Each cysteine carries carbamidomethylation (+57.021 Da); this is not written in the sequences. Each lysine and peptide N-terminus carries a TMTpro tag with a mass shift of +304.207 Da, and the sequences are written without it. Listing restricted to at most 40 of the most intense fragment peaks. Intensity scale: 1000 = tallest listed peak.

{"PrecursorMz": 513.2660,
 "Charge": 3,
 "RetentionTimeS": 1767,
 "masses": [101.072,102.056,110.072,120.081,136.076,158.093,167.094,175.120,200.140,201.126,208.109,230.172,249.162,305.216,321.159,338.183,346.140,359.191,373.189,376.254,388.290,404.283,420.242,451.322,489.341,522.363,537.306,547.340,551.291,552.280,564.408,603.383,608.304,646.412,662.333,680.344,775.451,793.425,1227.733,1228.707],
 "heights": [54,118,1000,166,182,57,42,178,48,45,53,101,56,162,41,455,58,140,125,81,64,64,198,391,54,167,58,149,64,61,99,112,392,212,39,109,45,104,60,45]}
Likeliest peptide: DMGHLQVDYR
Estimated confidence: confident, 99%
Mods: only the fixed ones; Elemental formula: C60[13C]7H105N17[15N]2O20S; Error: +5.3 ppm; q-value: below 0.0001; Measured neutral mass: 1536.776 Da; Order not fixed by the main ion series: V7-D8
Peak labels: 101.072 [immonium Q] | 110.072 [immonium H] | 136.076 [immonium Y] | 158.093 [y_1-NH3] | 175.120 [y_1] | 305.216 [intact tag] | 321.159 [y_2-NH3] | 338.183 [y_2] | 373.189 [b_4++] | 420.242 [b_1] | 551.291 [b_2] | 552.280 [y_4] | 608.304 [b_3] | 662.333 [y_5-H2O] | 680.344 [y_5] | 793.425 [y_6]

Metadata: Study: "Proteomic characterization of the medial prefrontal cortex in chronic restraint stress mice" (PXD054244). Sample: Mus musculus. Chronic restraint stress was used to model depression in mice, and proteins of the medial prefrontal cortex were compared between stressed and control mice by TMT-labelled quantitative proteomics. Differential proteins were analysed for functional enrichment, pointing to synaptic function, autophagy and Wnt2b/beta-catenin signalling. The sample: material: medial prefrontal cortex. The protease here was trypsin. For these measurements the instrument was Orbitrap Fusion Lumos.